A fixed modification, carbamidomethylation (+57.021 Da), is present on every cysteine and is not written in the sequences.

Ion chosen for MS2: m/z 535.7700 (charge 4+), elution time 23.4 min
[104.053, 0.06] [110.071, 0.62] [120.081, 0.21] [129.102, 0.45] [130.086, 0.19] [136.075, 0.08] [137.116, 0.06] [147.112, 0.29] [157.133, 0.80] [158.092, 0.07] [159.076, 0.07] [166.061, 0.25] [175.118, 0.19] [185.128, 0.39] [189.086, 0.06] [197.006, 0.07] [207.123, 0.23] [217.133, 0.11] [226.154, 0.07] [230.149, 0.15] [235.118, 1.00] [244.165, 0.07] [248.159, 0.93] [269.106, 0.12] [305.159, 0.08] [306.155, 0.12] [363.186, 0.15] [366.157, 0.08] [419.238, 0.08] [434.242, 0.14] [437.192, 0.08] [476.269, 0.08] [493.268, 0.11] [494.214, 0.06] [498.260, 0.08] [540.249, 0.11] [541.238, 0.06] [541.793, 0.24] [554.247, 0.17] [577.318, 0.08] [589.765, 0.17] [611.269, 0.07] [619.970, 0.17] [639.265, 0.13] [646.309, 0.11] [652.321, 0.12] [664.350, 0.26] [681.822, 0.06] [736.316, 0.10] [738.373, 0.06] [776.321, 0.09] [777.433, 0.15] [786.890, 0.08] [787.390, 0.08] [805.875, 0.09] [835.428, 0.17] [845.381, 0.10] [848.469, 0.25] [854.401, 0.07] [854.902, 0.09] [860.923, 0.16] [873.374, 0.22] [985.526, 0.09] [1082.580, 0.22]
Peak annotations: 147.112 y1, 248.159 y2, 363.186 y3, 476.269 y4, 577.318 y5, 664.350 y6, 777.433 y7, 848.469 y8, 985.526 y9, 493.268 y9^2, 1082.580 y10, 541.793 y10^2, 860.923 y16^2, 619.970 y17^3, 652.321 y18^3, 185.128 b2, 419.238 b4, 646.309 b12^2, 681.822 b13^2, 738.373 b14^2, 129.102 y1-H2O, 130.086 y1-NH3, 230.149 y2-H2O, 786.890 y15-NH3^2, 157.133 a2, 189.086 int. ST, 207.123 int. PH-CO, 235.118 int. PH, 269.106 int. HM, 306.155 int. APH, 366.157 int. PHM, 437.192 int. APHM, 494.214 int. PHMQ, 104.053 imm. M, 110.071 imm. H, 787.390 y15-NH3^2+i
What it could be: {"LAPHMQNAGHPHALSTLDTK selected as M+1": 0.90}
Calculated monoisotopic mass: 2138.0691 Da; Cleavages seen: 13 of 19

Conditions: Taxon: Homo sapiens. Proteins were proteolysed with trypsin. Ions fragmented via HCD.